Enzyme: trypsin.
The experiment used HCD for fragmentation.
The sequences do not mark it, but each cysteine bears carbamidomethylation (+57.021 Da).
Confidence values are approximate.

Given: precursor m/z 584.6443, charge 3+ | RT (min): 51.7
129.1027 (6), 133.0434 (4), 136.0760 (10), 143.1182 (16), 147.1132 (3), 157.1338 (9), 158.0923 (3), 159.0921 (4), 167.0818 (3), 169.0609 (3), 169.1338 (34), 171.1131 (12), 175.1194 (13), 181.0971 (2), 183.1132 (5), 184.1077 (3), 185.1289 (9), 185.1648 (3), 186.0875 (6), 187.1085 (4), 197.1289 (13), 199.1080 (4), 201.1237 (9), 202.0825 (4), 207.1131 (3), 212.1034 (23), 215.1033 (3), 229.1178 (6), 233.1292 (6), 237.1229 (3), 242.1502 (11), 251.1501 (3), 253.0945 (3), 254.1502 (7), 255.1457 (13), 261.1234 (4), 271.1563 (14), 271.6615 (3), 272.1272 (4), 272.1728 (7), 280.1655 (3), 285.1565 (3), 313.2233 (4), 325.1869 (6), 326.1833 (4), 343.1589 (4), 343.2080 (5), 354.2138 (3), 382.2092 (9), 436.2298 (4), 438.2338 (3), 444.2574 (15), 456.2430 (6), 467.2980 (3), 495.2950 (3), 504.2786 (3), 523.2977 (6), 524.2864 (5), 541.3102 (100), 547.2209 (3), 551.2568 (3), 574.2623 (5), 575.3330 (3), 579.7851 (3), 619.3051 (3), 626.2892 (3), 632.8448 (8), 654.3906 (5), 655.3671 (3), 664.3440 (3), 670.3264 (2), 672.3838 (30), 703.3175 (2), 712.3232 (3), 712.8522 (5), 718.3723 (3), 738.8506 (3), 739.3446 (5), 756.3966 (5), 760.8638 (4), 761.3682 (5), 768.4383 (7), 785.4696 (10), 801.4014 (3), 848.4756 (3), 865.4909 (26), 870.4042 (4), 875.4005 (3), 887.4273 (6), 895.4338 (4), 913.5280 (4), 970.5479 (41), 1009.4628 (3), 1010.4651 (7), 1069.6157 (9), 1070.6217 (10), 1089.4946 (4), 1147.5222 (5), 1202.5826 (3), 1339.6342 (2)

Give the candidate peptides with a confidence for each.
* LAGVDVSNMPNIPTAPR [99%]

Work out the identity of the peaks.
175.12: y1 +R, 272.17: y2 +P, 343.21: y3 +A, 444.26: y4 +T, 541.31: y5 +P, 271.16: y5(2+), 654.39: y6 +I, 768.44: y7 +N, 865.49: y8 +P, 185.13: b2 +LA, 242.15: b3 +G, 456.24: b5 +VD, 756.40: b8 +VSN, 887.43: b9 +M, 158.09: y1-NH3, 255.15: y2-NH3, 326.18: y3-NH3, 523.30: y5-H2O, 524.29: y5-NH3, 438.23: b5-H2O, 870.40: b9-NH3, 157.13: a2, 272.13: int GVD, 325.19: int PNI, 343.16: int AGVD

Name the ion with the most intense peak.
The ion y5 gives the peak at m/z 541.3102; it corresponds to the last 5 residues (PTAPR), charge 1+.